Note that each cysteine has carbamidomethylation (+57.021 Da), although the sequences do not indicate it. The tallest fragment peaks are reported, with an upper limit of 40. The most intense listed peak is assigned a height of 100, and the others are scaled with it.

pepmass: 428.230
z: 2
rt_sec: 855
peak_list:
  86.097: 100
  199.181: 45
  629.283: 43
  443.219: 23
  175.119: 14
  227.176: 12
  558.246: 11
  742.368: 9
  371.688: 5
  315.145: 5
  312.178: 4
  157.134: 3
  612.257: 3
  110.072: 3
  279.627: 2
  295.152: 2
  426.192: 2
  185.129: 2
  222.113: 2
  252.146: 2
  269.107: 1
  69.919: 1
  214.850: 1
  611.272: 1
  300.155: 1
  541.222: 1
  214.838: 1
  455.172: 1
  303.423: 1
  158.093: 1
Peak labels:
m/z 175.119: y1
m/z 312.178: y2
m/z 443.219: y3
m/z 558.246: y4
m/z 279.627: y4++
m/z 629.283: y5
m/z 315.145: y5++
m/z 742.368: y6
m/z 371.688: y6++
m/z 227.176: b2
m/z 158.093: y1-NH3
m/z 295.152: y2-NH3
m/z 426.192: y3-NH3
m/z 541.222: y4-NH3
m/z 611.272: y5-H2O
m/z 612.257: y5-NH3
m/z 199.181: a2
m/z 157.134: int. LA-CO
m/z 185.129: int. LA
m/z 269.107: int. MH
m/z 300.155: int. LAD
m/z 455.172: int. ADMH
m/z 86.097: L/I immonium
m/z 110.072: H immonium
Ranking:
1. LLADMHR	99%
Modified residues: none
Theoretical neutral mass: 854.4433 Da
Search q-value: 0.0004
Residues whose order the peaks leave open: none

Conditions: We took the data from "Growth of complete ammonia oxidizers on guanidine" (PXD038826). Sample: Candidatus Nitrospira inopinata. The peptides result from digestion with trypsin. Instrument used: Q Exactive HF. Fragmentation used: HCD.